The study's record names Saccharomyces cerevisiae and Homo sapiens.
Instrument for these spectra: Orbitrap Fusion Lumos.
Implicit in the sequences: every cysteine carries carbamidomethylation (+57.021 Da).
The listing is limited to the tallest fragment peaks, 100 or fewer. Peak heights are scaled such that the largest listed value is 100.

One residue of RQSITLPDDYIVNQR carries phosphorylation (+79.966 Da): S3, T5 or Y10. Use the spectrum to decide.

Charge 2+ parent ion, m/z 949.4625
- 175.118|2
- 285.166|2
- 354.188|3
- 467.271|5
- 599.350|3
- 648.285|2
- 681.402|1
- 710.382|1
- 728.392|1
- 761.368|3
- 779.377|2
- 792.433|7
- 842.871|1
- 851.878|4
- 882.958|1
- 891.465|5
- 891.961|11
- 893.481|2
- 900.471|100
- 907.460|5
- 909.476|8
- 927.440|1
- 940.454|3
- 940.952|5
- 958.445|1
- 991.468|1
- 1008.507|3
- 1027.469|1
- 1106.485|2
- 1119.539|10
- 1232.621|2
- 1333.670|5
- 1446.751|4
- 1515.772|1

So it is S3: RQS(ph)ITLPDDYIVNQR. The observation of y11 at 1333.670 and y12 at 1446.751 is consistent with S3 and inconsistent with T5. When tested against y6 at 792.433, y9 at 1119.539 and y11 at 1333.670, the placement at S3 holds and the placement at Y10 does not.

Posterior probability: 99%
Labelled peaks:
175.118  y1
792.433  y6
907.460  y7
1119.539  y9
1232.621  y10
1333.670  y11
1446.751  y12
285.166  b2
779.377  b6
1106.485  b9
1515.772  y13-98
354.188  b3-98
467.271  b4-98
648.285  b5-18
681.402  b6-98
761.368  b6-18
893.481  b8-98
1008.507  b9-98
900.471  parent-98^2+
940.454  parent-18^2+
940.952  parent-17^2+